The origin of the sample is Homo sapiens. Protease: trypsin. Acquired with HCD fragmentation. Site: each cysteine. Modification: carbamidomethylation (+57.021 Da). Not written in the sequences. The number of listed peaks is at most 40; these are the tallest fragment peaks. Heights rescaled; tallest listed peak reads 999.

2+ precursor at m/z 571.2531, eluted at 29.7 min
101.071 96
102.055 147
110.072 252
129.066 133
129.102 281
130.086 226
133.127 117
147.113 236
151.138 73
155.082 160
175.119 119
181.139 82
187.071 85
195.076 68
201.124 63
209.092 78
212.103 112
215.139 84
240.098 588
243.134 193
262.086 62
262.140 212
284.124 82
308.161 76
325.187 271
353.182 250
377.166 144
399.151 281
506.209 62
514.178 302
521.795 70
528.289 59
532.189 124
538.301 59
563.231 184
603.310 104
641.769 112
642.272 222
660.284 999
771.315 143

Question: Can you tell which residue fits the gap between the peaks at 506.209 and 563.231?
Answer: Gap 57.022: glycine (G), residue mass 57.021.

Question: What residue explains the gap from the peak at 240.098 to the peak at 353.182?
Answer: It works out to 113.084, which fits leucine or isoleucine (L/I) (residue mass 113.084).

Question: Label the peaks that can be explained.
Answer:
y1 +K 147.113
y2 +D 262.140
y3 +D 377.166
y4 +E 506.209
y5 +G 563.231
y6 +P 660.284
b2 +[-17.0265]-QQ 240.098
b3 +I 353.182
y1-H2O 129.102
y1-NH3 130.086
y6-H2O 642.272
y7-H2O 771.315
a2 212.103
a3 325.187
PG internal 155.082
GE internal 187.071
IE-CO internal 215.139
IE internal 243.134
EPG internal 284.124
PGED internal 399.151
PGEDD internal 514.178
Imm-Q 101.071
Imm-E 102.055

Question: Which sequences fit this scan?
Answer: [-17.0265]-QQIEPGEDDK 99%

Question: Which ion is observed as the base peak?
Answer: m/z 660.284 represents y6, namely the last 6 residues (PGEDDK), charge 1+.

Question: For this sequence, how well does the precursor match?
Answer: The m/z should be 571.2540 in theory, so the error is -1.6 ppm.